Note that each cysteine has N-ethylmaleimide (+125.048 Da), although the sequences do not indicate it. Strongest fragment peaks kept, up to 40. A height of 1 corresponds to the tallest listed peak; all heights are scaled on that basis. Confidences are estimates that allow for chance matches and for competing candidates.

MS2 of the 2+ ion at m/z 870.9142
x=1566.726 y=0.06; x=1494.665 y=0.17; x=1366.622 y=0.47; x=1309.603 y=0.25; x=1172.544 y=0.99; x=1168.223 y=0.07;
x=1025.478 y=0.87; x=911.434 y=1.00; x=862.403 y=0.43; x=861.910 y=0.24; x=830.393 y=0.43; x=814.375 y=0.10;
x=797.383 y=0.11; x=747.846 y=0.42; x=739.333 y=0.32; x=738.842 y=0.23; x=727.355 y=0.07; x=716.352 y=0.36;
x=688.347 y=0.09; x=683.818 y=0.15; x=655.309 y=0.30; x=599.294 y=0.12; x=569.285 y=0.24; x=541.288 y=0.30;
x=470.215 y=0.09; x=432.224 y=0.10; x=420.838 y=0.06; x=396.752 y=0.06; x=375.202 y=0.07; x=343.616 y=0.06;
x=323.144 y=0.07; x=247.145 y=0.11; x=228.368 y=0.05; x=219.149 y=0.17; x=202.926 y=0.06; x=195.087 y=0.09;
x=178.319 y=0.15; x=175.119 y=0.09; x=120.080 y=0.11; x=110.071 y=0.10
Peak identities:
110.07 immonium H
120.08 immonium F
175.12 y1
195.09 int(GH)
219.15 a2
247.15 b2
323.14 int(QGH)
375.20 b3
432.22 b4
470.22 int(QGHF)
541.29 a5
569.29 b5
599.29 y4
655.31 y10++
683.82 y11++
716.35 b6
727.36 y5
738.84 y12-H2O++
739.33 y12-NH3++
747.85 y12++
797.38 y13++
814.38 y6
830.39 b7
861.91 precursor-H2O++
862.40 precursor-NH3++
911.43 y7
1025.48 y8
1172.54 y9
1309.60 y10
1366.62 y11
1566.73 b13
Match: FVQGHFNPSQYNFR
P(correct): 99%
Elemental formula: C81H109N23O21; Error: -1.7 ppm; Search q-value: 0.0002; Residues whose order the peaks leave open: Y11-F13

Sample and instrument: Species in the dataset: Yarrowia lipolytica and Rhodotorula toruloides. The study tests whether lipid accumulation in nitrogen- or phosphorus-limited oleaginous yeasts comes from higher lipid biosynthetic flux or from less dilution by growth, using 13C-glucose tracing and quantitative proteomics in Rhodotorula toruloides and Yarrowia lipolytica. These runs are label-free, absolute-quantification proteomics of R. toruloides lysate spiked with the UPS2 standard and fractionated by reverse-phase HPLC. Sample conditions: strain: IFO0880; material: cells; method: label-free data-dependent acquisition, Orbitrap Fusion Lumos. Proteins were cut into peptides with trypsin. MS2 fragmentation method: HCD.